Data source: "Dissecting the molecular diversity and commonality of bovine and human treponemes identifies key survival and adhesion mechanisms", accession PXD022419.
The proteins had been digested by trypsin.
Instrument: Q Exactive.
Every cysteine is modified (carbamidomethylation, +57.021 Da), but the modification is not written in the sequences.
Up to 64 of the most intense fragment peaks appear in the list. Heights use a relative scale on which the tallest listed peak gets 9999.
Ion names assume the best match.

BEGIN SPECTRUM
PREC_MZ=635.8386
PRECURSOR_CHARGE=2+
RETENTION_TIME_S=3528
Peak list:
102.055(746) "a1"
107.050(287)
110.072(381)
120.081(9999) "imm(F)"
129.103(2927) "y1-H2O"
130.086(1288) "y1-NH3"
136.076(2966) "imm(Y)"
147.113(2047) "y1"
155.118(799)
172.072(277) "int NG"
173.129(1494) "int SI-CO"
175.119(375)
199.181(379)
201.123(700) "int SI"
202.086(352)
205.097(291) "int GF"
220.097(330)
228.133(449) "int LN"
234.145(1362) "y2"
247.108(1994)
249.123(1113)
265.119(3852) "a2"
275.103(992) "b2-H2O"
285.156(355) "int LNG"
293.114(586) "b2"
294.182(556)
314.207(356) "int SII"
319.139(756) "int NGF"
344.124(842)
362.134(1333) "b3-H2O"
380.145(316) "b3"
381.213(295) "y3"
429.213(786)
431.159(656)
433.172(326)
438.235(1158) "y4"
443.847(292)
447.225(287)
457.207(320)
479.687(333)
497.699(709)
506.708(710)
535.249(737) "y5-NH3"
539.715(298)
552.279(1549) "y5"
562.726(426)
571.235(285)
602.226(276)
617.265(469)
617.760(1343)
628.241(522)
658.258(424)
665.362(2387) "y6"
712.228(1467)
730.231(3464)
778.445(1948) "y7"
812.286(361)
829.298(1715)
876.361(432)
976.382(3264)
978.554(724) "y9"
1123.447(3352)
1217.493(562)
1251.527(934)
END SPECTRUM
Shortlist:
  EYSIILNGFSK (confidence 0.99)
Mods: none
Calculated monoisotopic mass: 1269.6605 Da
Error: +1.7 ppm
Cleavages seen: 9 of 10
Neutral mass: 1269.663 Da
Order taken from the database: E1-Y2